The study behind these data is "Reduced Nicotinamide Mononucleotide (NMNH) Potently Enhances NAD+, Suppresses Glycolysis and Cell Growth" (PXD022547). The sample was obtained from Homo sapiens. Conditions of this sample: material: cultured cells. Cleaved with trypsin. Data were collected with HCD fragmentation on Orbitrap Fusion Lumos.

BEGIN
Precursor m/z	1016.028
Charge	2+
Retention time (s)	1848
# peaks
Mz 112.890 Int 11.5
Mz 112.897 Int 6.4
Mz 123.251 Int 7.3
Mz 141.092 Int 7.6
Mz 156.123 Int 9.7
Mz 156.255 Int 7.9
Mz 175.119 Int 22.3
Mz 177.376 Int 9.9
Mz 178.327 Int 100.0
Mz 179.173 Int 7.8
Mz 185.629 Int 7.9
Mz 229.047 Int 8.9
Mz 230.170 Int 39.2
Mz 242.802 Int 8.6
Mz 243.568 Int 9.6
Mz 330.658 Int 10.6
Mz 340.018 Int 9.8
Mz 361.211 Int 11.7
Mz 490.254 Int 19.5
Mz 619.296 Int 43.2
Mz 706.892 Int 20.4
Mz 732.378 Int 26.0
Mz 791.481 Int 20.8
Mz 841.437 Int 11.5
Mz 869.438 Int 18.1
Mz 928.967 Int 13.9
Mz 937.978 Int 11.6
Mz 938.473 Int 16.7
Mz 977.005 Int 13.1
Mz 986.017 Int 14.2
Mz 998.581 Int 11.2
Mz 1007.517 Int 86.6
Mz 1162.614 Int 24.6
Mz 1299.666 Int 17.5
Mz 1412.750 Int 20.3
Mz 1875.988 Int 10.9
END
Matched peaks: 175.119 (y_1 +R) | 791.481 (y_4 +MQK[TMT6plex]) | 1162.614 (y_7 +NQE) | 1299.666 (y_8 +H) | 1412.750 (y_9 +L) | 706.892 (y_9^2) | 361.211 (b_1 +[TMT6plex]-M) | 490.254 (b_2 +E) | 619.296 (b_3 +E) | 732.378 (b_4 +L) | 869.438 (b_5 +H) | 928.967 (b_11^2) | 1007.517 (precursor-NH3^2) | 230.170 (cleaved tag)
Leading candidate: [TMT6plex]-MEELHNQEMQK[TMT6plex]R 0.99
Modifications: a TMT 6/10/11-plex tag on the N-terminus and a TMT 6/10/11-plex tag on K11
Chemical formula: C79[13C]8H145N23[15N]2O26S2
Calculated monoisotopic mass: 2030.0443 Da
Intensity explained: 55%
Observed mass: 2030.041 Da
Order not fixed by the main ion series: N6-E8, M9-K11